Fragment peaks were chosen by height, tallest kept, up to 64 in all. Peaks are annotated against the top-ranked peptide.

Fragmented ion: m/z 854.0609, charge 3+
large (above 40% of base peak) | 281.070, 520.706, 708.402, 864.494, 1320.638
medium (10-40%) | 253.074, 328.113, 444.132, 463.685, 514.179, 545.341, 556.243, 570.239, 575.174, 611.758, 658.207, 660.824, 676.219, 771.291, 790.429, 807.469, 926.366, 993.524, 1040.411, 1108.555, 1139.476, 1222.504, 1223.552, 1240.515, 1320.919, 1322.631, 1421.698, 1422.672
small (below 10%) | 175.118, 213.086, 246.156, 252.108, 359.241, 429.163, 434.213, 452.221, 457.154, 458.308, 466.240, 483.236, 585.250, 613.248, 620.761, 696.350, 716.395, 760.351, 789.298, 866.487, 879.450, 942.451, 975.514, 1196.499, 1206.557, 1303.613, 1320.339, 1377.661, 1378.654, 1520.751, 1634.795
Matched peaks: [(175.118, "y1"), (213.086, "int PD"), (246.156, "y2"), (252.108, "int HN"), (253.074, "a2"), (281.070, "b2"), (328.113, "int PDD"), (359.241, "y3"), (429.163, "int TPDD"), (444.132, "b3"), (452.221, "int HNVT"), (457.154, "int PDDE"), (458.308, "y4"), (463.685, "b7 2+"), (466.240, "int TIHN"), (483.236, "int MTIH"), (514.179, "int PDDEG"), (520.706, "b8 2+"), (545.341, "y5"), (570.239, "b9 2+"), (575.174, "b4"), (611.758, "b10-H2O 2+"), (613.248, "int PDDEGV"), (620.761, "b10 2+"), (658.207, "b5-H2O"), (660.824, "y12 2+"), (676.219, "b5"), (708.402, "y6"), (771.291, "b6-H2O"), (789.298, "b6"), (807.469, "y7"), (864.494, "y8"), (926.366, "b7"), (975.514, "y9-H2O"), (993.524, "y9"), (1040.411, "b8"), (1108.555, "y10"), (1139.476, "b9"), (1206.557, "y11-NH3"), (1222.504, "b10-H2O"), (1240.515, "b10"), (1303.613, "y12-NH3"), (1320.638, "y12"), (1421.698, "y13"), (1520.751, "y14"), (1634.795, "y15")]
Plausible peptides:
1. C[+39.9949]HYMTIHNVTPDDEGVYSVIAR (confidence 75%)
Observed mass: 2559.161 Da

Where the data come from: In terms of species, the sample is from Mus musculus. Experimental condition: material: tibialis anterior muscle (pooled); extract: diGly (K-ε-GG) ubiquitin remnant peptide enrichment. The proteins had been digested by trypsin. How were the spectra acquired? On Orbitrap Fusion Lumos, using HCD.